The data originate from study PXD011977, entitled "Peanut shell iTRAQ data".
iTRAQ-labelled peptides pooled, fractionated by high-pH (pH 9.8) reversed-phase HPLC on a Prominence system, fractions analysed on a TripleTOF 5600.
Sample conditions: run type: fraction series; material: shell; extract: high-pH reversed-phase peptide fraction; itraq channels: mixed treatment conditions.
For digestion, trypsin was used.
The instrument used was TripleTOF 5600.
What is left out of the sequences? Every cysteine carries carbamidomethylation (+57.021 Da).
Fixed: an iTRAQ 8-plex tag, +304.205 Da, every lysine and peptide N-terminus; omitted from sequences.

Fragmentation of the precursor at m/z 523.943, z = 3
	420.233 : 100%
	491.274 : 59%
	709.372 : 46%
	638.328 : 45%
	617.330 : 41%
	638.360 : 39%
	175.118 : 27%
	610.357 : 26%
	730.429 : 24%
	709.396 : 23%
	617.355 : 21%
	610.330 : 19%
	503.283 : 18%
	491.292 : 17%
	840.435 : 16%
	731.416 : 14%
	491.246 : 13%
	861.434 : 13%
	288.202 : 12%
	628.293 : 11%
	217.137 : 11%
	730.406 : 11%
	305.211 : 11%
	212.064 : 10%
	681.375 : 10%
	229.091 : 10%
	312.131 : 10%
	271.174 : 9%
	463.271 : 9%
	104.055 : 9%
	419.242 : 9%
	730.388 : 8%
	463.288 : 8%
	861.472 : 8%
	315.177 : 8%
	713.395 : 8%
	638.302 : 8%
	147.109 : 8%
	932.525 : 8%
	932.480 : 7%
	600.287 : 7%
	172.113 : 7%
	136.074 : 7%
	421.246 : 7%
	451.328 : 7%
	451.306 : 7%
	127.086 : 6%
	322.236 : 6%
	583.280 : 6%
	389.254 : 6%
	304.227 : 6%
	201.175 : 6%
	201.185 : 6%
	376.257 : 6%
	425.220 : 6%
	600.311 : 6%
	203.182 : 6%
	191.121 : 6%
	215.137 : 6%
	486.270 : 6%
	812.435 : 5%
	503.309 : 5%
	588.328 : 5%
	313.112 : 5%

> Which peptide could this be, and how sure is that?
DAFAMINNTLR
Assignment confidence: 99%

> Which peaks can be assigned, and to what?
y1 175.118; y2 288.202; y3 389.254; y4 503.283; y5 617.330; y6 730.429; y7 861.472; y8 932.480; b1 420.233; b2 491.274; b3 638.360; b4 709.372; b5 840.435; y2-NH3 271.174; y4-NH3 486.270; y5-NH3 600.311; y6-NH3 713.395; a2 463.288; a3 610.357; a4 681.375; TL internal 215.137; NN internal 229.091; imm M 104.055; whole tag 305.211

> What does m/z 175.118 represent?
m/z: 175.118 | Ion: y1 | Description: the last residue (R), charge 1+

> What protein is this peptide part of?
CRAL-TRIO domain-containing protein (Ahy_B03g067310, A0A445A6E5), residues 175 to 185 (other genes whose proteins hold it: 1).

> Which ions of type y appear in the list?
y1, y2, y3, y4, y5, y6, y7 and y8.